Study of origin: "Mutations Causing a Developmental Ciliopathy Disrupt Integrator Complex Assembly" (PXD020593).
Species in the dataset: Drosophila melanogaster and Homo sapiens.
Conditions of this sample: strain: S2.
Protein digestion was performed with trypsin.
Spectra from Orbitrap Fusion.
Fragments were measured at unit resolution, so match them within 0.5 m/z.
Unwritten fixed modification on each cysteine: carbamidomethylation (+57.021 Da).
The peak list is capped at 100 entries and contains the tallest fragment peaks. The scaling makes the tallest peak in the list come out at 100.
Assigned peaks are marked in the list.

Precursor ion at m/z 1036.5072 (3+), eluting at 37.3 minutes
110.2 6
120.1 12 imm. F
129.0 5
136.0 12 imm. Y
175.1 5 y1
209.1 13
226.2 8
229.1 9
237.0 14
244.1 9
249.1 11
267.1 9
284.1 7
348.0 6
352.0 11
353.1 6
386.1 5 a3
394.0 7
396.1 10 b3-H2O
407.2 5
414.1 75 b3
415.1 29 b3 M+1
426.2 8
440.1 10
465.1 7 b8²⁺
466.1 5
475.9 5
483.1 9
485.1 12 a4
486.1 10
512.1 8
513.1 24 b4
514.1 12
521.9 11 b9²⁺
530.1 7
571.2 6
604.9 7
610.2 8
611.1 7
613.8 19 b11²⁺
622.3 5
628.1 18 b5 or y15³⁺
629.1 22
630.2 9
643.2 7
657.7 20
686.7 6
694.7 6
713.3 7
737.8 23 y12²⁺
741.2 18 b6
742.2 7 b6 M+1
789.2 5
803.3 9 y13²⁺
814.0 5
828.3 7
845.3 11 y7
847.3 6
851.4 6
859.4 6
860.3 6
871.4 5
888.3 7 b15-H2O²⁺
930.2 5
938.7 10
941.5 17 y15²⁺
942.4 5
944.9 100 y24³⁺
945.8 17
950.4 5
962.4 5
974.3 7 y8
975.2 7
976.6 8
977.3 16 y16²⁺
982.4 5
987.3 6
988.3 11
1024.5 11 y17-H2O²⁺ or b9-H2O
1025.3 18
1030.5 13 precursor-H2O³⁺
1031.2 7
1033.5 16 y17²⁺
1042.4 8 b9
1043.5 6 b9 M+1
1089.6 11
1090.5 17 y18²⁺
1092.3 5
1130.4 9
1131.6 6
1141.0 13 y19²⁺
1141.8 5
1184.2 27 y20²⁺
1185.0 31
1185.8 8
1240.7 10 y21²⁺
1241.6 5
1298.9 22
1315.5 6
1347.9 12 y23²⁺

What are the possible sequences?
1) FEHVDISTIIAYLMCPKDESEINNIR - confident

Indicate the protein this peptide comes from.
FACT complex subunit spt16 (dre4, Q8IRG6, Drosophila melanogaster), residues 160 to 185.

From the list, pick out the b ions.
b3, b4, b6, b8, b9 and b11.

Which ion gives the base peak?
m/z 944.9 is identified as y24³⁺, representing the last 24 residues (HVDISTIIAYLMCPKDESEINNIR), charge 3+.

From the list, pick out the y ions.
y1, y7, y8, y12, y13, y15, y16, y17, y18, y19, y20, y21, y23 and y24.